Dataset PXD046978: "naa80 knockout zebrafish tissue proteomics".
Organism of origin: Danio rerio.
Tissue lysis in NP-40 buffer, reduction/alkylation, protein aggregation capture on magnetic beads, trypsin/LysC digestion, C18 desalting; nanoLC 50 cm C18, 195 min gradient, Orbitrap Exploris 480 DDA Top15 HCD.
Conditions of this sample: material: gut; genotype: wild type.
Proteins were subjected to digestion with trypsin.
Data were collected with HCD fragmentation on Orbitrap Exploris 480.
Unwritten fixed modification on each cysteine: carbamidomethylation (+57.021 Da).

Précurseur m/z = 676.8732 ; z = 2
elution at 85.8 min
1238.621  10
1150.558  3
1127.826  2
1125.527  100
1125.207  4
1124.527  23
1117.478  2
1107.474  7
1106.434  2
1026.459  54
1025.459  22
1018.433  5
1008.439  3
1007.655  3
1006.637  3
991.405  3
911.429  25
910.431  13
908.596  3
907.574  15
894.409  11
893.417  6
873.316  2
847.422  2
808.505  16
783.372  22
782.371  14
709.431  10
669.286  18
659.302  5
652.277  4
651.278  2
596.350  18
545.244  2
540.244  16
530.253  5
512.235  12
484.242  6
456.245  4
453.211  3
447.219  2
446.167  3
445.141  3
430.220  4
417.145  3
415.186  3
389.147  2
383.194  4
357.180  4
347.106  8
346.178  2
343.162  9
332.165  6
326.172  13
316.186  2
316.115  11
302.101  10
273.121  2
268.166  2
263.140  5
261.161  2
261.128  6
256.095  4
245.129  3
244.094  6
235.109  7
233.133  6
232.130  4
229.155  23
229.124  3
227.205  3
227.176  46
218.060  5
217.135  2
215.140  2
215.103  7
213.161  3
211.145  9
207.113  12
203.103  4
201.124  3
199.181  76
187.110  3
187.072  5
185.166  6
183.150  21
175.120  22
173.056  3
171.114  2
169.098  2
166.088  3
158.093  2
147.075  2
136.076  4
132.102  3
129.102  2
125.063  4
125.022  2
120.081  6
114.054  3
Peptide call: GCEVVVIPAGVPR, probable
Modifications: only the fixed ones | Error: +2.7 ppm | Matched intensity: 11% | Cleavages seen: 7 of 12 | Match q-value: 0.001 | Order not shown by the fragments: G1-C2, P8-P12
Fragment ions: {"175.120": "y1", "596.350": "y6", "709.431": "y7", "808.505": "y8", "907.574": "y9", "1006.637": "y10", "218.060": "b2", "347.106": "b3", "446.167": "b4", "545.244": "b5", "158.093": "y1-NH3"}
Another precursor seems to contribute: IIVDQLESYDR [z=2] - b2 227.176, y3 453.211, y4 540.244, y5 669.286, y6 782.371, y7 910.431, y8 1025.459, y9 1124.527